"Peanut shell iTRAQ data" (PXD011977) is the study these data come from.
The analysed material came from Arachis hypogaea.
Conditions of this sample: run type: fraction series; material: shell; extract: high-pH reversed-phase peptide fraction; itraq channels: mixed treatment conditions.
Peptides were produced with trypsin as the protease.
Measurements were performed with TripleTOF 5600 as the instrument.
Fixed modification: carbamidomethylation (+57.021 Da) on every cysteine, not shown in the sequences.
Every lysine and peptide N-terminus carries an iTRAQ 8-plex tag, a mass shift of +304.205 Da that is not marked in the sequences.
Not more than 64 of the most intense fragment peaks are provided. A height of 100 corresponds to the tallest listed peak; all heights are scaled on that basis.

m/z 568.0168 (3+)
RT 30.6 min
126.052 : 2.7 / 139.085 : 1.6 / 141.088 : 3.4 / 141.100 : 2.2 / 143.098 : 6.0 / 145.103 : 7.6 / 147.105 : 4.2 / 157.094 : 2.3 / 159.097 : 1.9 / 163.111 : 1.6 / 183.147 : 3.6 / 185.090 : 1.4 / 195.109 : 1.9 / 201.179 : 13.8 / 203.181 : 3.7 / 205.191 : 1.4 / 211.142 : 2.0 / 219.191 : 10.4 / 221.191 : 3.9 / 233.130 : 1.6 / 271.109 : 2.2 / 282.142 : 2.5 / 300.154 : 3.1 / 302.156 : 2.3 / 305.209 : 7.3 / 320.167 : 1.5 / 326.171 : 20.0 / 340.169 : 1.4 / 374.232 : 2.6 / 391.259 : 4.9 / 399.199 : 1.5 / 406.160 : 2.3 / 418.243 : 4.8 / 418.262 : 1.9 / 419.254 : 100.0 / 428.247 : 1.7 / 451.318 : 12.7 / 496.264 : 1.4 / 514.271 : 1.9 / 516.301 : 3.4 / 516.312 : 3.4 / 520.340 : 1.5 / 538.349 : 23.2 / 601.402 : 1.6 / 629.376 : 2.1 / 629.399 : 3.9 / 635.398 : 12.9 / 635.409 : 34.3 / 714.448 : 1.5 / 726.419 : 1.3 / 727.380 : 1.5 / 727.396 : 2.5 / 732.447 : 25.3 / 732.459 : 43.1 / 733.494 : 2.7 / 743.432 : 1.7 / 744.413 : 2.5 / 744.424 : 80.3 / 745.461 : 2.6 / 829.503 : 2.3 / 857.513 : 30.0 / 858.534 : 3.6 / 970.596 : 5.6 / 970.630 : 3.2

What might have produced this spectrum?
#1 NPLDLLPPSK | confident, 99%

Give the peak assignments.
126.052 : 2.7 ? / 139.085 : 1.6 ? / 141.088 : 3.4 ? / 141.100 : 2.2 ? / 143.098 : 6.0 ? / 145.103 : 7.6 ? / 147.105 : 4.2 ? / 157.094 : 2.3 ? / 159.097 : 1.9 ? / 163.111 : 1.6 ? / 183.147 : 3.6 ? / 185.090 : 1.4 ? / 195.109 : 1.9 ? / 201.179 : 13.8 ? / 203.181 : 3.7 ? / 205.191 : 1.4 ? / 211.142 : 2.0 ? / 219.191 : 10.4 ? / 221.191 : 3.9 ? / 233.130 : 1.6 ? / 271.109 : 2.2 ? / 282.142 : 2.5 ? / 300.154 : 3.1 ? / 302.156 : 2.3 ? / 305.209 : 7.3 ? / 320.167 : 1.5 ? / 326.171 : 20.0 int(PLD) / 340.169 : 1.4 ? / 374.232 : 2.6 ? / 391.259 : 4.9 a1+ / 399.199 : 1.5 ? / 406.160 : 2.3 ? / 418.243 : 4.8 ? / 418.262 : 1.9 ? / 419.254 : 100.0 b1+ / 428.247 : 1.7 ? / 451.318 : 12.7 y1+ / 496.264 : 1.4 ? / 514.271 : 1.9 ? / 516.301 : 3.4 ? / 516.312 : 3.4 b2+ / 520.340 : 1.5 y2-H2O+ / 538.349 : 23.2 y2+ / 601.402 : 1.6 a3+ / 629.376 : 2.1 ? / 629.399 : 3.9 b3+ / 635.398 : 12.9 y3+ / 635.409 : 34.3 ? / 714.448 : 1.5 y4-H2O+ / 726.419 : 1.3 b4-H2O+ / 727.380 : 1.5 ? / 727.396 : 2.5 b4-NH3+ / 732.447 : 25.3 ? / 732.459 : 43.1 y4+ / 733.494 : 2.7 ? / 743.432 : 1.7 ? / 744.413 : 2.5 ? / 744.424 : 80.3 b4+ / 745.461 : 2.6 ? / 829.503 : 2.3 ? / 857.513 : 30.0 b5+ / 858.534 : 3.6 ? / 970.596 : 5.6 b6+ / 970.630 : 3.2 ?

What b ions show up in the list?
b1, b2, b3, b4, b5 and b6.

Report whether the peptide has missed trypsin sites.
No missed cleavages.